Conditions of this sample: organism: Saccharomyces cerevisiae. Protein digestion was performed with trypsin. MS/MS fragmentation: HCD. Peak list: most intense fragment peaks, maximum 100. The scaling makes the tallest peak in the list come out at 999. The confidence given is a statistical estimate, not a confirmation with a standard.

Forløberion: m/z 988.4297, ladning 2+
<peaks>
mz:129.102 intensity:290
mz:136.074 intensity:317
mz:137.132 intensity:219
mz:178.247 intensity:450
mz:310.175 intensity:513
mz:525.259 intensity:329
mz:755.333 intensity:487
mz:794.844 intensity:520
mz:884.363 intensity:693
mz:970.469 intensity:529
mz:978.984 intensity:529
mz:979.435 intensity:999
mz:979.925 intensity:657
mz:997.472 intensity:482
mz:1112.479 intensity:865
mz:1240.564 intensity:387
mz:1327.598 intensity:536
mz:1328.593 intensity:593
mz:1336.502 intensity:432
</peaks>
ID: SGNENFSKDIEDDTNYK (confident)
PTMs: none
Elemental formula: C82H122N22O35
Theoretical neutral mass: 1974.8443 Da
Precursor mass error: +0.3 ppm
Intensity explained: 73%
Bonds covered: 8 of 16
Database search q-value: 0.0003
Order not fixed by the main ion series: S1-E4, N5-F6, D9-I10, T14-N15, Y16-K17
Labelled peaks: 129.102 y1-H2O, 136.074 imm Y, 310.175 y2, 525.259 y4, 755.333 y6, 794.844 y13²⁺, 884.363 y7, 979.435 p-H2O²⁺, 979.925 p-NH3²⁺, 1112.479 y9, 1240.564 y10, 1327.598 y11, 1328.593 y11 iso1